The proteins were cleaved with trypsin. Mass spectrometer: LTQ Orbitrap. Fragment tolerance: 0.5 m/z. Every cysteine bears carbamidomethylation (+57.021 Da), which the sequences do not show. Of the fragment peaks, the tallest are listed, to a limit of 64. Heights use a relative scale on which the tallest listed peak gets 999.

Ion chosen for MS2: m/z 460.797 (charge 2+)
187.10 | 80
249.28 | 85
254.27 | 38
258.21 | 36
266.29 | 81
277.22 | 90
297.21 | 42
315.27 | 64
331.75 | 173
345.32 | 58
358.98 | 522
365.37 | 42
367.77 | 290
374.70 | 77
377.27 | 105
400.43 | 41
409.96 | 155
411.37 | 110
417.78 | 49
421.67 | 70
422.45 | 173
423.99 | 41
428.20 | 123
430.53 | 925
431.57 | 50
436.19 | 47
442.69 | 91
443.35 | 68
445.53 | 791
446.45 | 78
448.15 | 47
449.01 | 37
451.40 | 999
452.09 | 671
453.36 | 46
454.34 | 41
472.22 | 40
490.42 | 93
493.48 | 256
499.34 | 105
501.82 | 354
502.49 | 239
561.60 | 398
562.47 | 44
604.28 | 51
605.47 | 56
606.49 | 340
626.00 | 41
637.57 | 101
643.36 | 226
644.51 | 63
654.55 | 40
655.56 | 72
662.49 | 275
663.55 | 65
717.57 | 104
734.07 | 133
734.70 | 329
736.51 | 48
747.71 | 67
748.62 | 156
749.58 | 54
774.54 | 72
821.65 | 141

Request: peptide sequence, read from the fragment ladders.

The precursor ion (m/z 460.797, charge 2+) has a neutral mass of 919.579 Da.

y ions in order from the C-terminus, measured from water plus a proton (19.018):
y2 266.29: +247.27 = a gap that may be C(+57.02) + S (this step gives no order)
y3 365.37: +99.08 = V
y4 422.45: +57.08 = G
y5 493.48: +71.03 = A
y6 606.49: +113.01 = L/I
y7 734.70: +128.21 = K/Q
y8 821.65: +86.95 = S
Mass difference, last y ion to MH+: 98.94 = V

b ladder from the N-terminus, baseline proton = 1.007:
b ion 187.10: +186.09 = a gap that may be W, or A + D, or E + G, or S + V (this step gives no order)
b ion 315.27: +128.17 = K/Q
b ion 428.20: +112.93 = L/I
b ion 499.34: +71.14 = A
b ion 655.56: +156.22 = a gap that may be R, or G + V (this step gives no order)
From the last b ion up to MH+ less water: 247.02 = a gap that may be C(+57.02) + S (this step gives no order)

These steps get as far as VS(K/Q)LAGV[247.27 Da], leaving the gaps open. Each L may be isoleucine.

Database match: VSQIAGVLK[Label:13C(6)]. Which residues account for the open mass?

LK[Label:13C(6)] accounts for the 247.27 gap (calc. 247.199).
Its calculated mass is 919.580 Da, and the precursor gives 919.579.

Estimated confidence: high
Labelled peaks:
451.40 precursor-H2O^2+
606.49 y6
734.70 y7
367.77 y7^2+
493.48 y5
422.45 y4
821.65 y8
428.20 b4
411.37 b4-NH3 or y8^2+
499.34 b5
717.57 y7-NH3
637.57 b7-H2O
249.28 y2-NH3
266.29 y2
187.10 b2
655.56 b7
315.27 b3
297.21 b3-H2O
365.37 y3